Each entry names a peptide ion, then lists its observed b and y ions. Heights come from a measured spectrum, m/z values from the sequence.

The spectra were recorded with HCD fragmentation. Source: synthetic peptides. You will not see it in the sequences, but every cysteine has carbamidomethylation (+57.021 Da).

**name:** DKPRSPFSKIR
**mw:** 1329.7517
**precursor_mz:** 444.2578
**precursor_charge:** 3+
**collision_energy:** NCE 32
175.119   5 [y1]
244.129   2 [b2]
288.203   2 [y2]
341.188   1 [b6^2]
416.298   2 [y3]
495.796   2 [y8^2]
503.330   8 [y4]
544.322   100 [y9^2]
650.398   2 [y5]
747.451   2 [y6]
834.483   2 [y7]
$$$$

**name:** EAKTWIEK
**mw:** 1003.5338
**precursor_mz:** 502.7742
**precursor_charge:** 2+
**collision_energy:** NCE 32
147.113   100 [y1]
201.087   7 [b2]
276.155   54 [y2]
329.182   5 [b3]
389.239   24 [y3]
402.734   25 [y6^2]
430.230   6 [b4]
438.253   22 [y7^2]
575.319   33 [y4]
616.309   9 [b5]
676.366   63 [y5]
729.393   8 [b6]
804.461   20 [y6]
858.436   6 [b7]
875.499   5 [y7]
$$$$

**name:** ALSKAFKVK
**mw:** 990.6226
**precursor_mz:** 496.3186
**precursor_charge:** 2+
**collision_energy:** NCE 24
147.113   46 [y1]
185.128   32 [b2]
236.150   23 [b5^2]
246.181   13 [y2]
272.160   5 [b3]
360.742   7 [y6^2]
404.258   100 [y7^2]
460.800   18 [y8^2]
471.293   12 [b5]
521.345   14 [y4]
592.382   35 [y5]
618.361   9 [b6]
720.477   14 [y6]
746.456   13 [b7]
807.509   63 [y7]
845.524   48 [b8]
$$$$

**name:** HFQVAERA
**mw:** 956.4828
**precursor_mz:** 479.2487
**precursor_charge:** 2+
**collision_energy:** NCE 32
246.156   6 [y2]
285.135   54 [b2]
375.199   9 [y3]
413.193   6 [b3]
446.236   14 [y4]
512.262   2 [b4]
545.304   29 [y5]
673.363   94 [y6]
820.431   100 [y7]
$$$$

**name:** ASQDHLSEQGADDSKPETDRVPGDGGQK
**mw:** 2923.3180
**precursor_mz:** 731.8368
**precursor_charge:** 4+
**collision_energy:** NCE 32
147.113   11 [y1]
159.076   5 [b2]
329.661   1 [y7^2]
332.193   1 [y3]
389.214   25 [y4]
402.162   3 [b4]
434.693   1 [b8^2]
452.557   5 [y13^3]
457.246   8 [y9^2]
495.255   3 [y14^3]
498.723   4 [b9^2]
504.241   1 [y5]
524.266   7 [y15^3]
527.233   7 [b10^2]
539.221   9 [b5]
561.263   1 [y6]
562.608   7 [y16^3]
565.283   5 [y11^2]
600.950   7 [y17^3]
624.629   3 [y18^3]
643.636   7 [y19^3]
652.305   16 [b6]
658.315   13 [y7]
678.331   100 [y13^2]
686.323   3 [y20^3]
723.321   16 [b20^3]
729.337   3 [y21^3]
739.337   8 [b7]
742.379   9 [y14^2]
757.384   3 [y8]
758.347   11 [y22^3]
785.342   1 [b15^2]
785.895   14 [y15^2]
796.042   5 [y23^3]
841.728   7 [y24^3]
843.408   12 [y16^2]
846.044   7 [b24^3]
868.380   13 [b8]
880.071   4 [y25^3]
884.059   3 [b26^3]
900.922   17 [y17^2]
913.485   3 [y9]
926.745   3 [b27^3]
936.440   5 [y18^2]
951.768   1 [y27^3]
964.951   14 [y19^2]
996.438   8 [b9]
1006.427   1 [b19^2]
1053.460   7 [b10]
1124.497   4 [b11]
1129.560   3 [y11]
1137.017   3 [y22^2]
1239.524   4 [b12]
1354.551   7 [b13]
1441.583   5 [b14]
$$$$

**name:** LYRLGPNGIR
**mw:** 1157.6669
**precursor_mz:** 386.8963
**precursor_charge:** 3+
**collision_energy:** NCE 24
175.119   4 [y1]
278.664   5 [y5^2]
288.203   2 [y2]
302.184   1 [b5^2]
345.224   9 [y3]
433.256   6 [b3]
441.767   29 [y8^2]
459.267   10 [y4]
523.299   100 [y9^2]
556.320   4 [y5]
603.361   11 [b5]
613.342   2 [y6]
726.426   2 [y7]
$$$$

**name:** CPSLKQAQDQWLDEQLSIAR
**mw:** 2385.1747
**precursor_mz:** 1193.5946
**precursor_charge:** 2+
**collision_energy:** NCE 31
175.119   27 [y1]
246.156   39 [y2]
258.091   11 [b2]
345.123   61 [b3]
359.240   7 [y3]
446.272   50 [y4]
458.207   45 [b4]
559.356   23 [y5]
586.302   45 [b5]
687.415   30 [y6]
714.360   59 [b6]
785.397   39 [b7]
816.457   100 [y7]
913.456   23 [b8]
931.484   50 [y8]
964.995   36 [y16^2]
1021.537   23 [y17^2]
1028.483   45 [b9]
1044.568   52 [y9]
1065.053   23 [y18^2]
1113.579   20 [y19^2]
1156.542   9 [b10]
1230.648   30 [y10]
1358.706   59 [y11]
1473.733   32 [y12]
1601.792   25 [y13]
1672.829   32 [y14]
1800.887   9 [y15]
$$$$

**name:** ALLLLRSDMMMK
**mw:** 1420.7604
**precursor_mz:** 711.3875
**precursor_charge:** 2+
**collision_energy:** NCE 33
147.113   100 [y1]
185.128   45 [b2]
278.153   67 [y2]
298.213   31 [b3]
409.194   17 [y3]
411.297   10 [b4]
441.774   5 [b8^2]
507.294   4 [b9^2]
540.234   31 [y4]
562.785   12 [y9^2]
619.327   19 [y10^2]
675.869   10 [y11^2]
680.482   7 [b6]
882.541   78 [b8]
898.394   11 [y7]
1011.478   24 [y8]
1013.581   70 [b9]
1124.562   23 [y9]
1144.622   91 [b10]
1237.646   25 [y10]
1275.662   44 [b11]
$$$$

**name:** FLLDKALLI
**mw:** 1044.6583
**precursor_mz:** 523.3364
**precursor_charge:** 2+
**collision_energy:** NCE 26
132.102   28 [y1]
245.186   16 [y2]
261.160   56 [b2]
374.244   3 [b3]
393.260   2 [y7^2]
401.247   3 [b7^2]
449.802   2 [y8^2]
457.789   4 [b8^2]
489.271   3 [b4]
557.402   4 [y5]
617.366   2 [b5]
672.429   23 [y6]
688.403   7 [b6]
785.513   100 [y7]
801.487   38 [b7]
898.597   10 [y8]
914.571   33 [b8]
$$$$

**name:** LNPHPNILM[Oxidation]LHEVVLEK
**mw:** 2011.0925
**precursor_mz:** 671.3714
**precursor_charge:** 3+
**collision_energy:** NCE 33
147.113   98 [y1]
228.134   74 [b2]
276.155   26 [y2]
325.187   51 [b3]
389.239   44 [y3]
427.243   13 [y7^2]
462.246   23 [b4]
488.308   24 [y4]
559.299   9 [b5]
587.376   12 [y5]
613.844   10 [y10^2]
713.369   38 [b12^2]
716.419   39 [y6]
727.408   8 [y12^2]
762.903   30 [b13^2]
775.934   100 [y13^2]
786.426   15 [b7]
812.437   21 [b14^2]
844.464   11 [y14^2]
853.478   38 [y7]
868.979   11 [b15^2]
892.990   10 [y15^2]
899.510   7 [b8]
966.562   29 [y8]
1046.545   7 [b9]
1113.597   15 [y9]
1226.681   13 [y10]
$$$$

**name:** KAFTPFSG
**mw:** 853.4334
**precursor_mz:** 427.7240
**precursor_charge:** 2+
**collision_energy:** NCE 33
163.071   100 [y2]
200.139   6 [b2]
273.158   3 [b5^2]
310.140   4 [y3]
347.208   11 [b3]
407.193   9 [y4]
448.255   74 [b4]
508.240   1 [y5]
545.308   26 [b5]
692.377   25 [b6]
779.409   1 [b7]
$$$$

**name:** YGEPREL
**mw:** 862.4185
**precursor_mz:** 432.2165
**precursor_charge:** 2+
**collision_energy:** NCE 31
132.102   2 [y1]
221.092   22 [b2]
257.653   4 [y4^2]
350.135   2 [b3]
417.246   2 [y3]
514.298   100 [y4]
643.341   12 [y5]
700.362   83 [y6]
$$$$

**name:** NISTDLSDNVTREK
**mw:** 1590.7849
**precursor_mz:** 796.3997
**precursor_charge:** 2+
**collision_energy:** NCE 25
147.113   7 [y1]
228.134   48 [b2]
276.155   5 [y2]
315.166   7 [b3]
416.214   2 [b4]
432.257   8 [y3]
531.241   18 [b5]
531.283   4 [y9^2]
533.304   13 [y4]
588.796   2 [y10^2]
632.373   4 [y5]
639.320   13 [y11^2]
644.325   9 [b6]
658.826   2 [b12^2]
682.836   100 [y12^2]
723.347   3 [b13^2]
731.357   3 [b7]
739.378   15 [y13^2]
746.416   33 [y6]
846.384   10 [b8]
861.442   12 [y7]
948.474   37 [y8]
1059.495   3 [b10]
1061.559   31 [y9]
1160.543   1 [b11]
1176.585   20 [y10]
1277.633   23 [y11]
1316.644   5 [b12]
1364.665   72 [y12]
1445.687   7 [b13]
$$$$

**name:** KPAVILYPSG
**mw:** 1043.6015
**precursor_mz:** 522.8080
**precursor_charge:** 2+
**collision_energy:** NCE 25
260.124   74 [y3]
393.250   5 [b7^2]
396.261   8 [b4]
423.187   9 [y4]
441.776   7 [b8^2]
485.292   6 [b9^2]
509.345   5 [b5]
622.429   16 [b6]
649.356   3 [y6]
785.492   100 [b7]
$$$$